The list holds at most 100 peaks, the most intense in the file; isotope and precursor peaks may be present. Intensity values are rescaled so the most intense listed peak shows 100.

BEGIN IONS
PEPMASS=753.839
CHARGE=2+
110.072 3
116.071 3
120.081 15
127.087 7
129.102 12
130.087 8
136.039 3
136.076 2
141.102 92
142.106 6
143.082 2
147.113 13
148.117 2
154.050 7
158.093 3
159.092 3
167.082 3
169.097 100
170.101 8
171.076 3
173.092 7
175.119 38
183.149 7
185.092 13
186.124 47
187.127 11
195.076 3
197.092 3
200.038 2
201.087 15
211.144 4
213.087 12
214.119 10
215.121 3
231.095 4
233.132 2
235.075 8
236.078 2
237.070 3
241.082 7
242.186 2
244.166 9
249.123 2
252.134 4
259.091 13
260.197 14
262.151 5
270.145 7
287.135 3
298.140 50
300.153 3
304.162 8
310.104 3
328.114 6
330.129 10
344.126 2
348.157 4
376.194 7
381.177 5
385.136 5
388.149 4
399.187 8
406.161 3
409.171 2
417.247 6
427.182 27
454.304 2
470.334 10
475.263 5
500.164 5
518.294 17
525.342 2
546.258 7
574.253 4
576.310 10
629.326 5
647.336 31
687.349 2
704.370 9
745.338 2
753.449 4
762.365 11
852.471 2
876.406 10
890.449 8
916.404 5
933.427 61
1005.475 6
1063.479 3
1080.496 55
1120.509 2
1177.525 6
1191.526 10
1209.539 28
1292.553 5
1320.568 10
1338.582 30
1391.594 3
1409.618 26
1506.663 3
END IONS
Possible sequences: {"PAEEFGNDETLER": "99%"}
Chemical formula: C63H95N17O26 | Calculated mass: 1505.6634 Da | Residues whose order the peaks leave open: none
Annotation: 120.081 (immonium F) | 141.102 (a2) | 142.106 (a2 M+1) | 158.093 (y1-17) | 169.097 (b2) | 170.101 (b2 M+1) | 173.092 (int. AE-28) | 175.119 (y1) | 201.087 (int. AE) | 213.087 (int. ET-18) | 231.095 (int. ET) | 241.082 (int. EE-18) | 259.091 (int. EE) | 270.145 (a3) | 287.135 (y2-17) | 298.140 (b3) | 304.162 (y2) | 330.129 (int. AEE) | 388.149 (int. EEF-18) | 399.187 (a4) | 406.161 (int. EEF) | 409.171 (b4-18) | 417.247 (y3) | 427.182 (b4) | 518.294 (y4) | 546.258 (a5) | 574.253 (b5) | 629.326 (y5-18) | 647.336 (y5) | 762.365 (y6) | 876.406 (y7) | 916.404 (y8-17) | 933.427 (y8) | 1063.479 (y9-17) | 1080.496 (y9) | 1191.526 (y10-18) | 1209.539 (y10) | 1320.568 (y11-18) | 1338.582 (y11) | 1409.618 (y12) | 1506.663 (parent)

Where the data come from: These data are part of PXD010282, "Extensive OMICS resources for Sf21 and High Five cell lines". The study's record names Spodoptera frugiperda and Trichoplusia ni. The sample: strain: Sf21; material: cells; extract: tryptic peptides, high pH reversed-phase prefractionated; method: MaxQuant Andromeda peak list, HCD FTMS. Proteolytic enzyme: trypsin. Where isotope peaks gave a fragment's charge, it was converted to its singly charged m/z.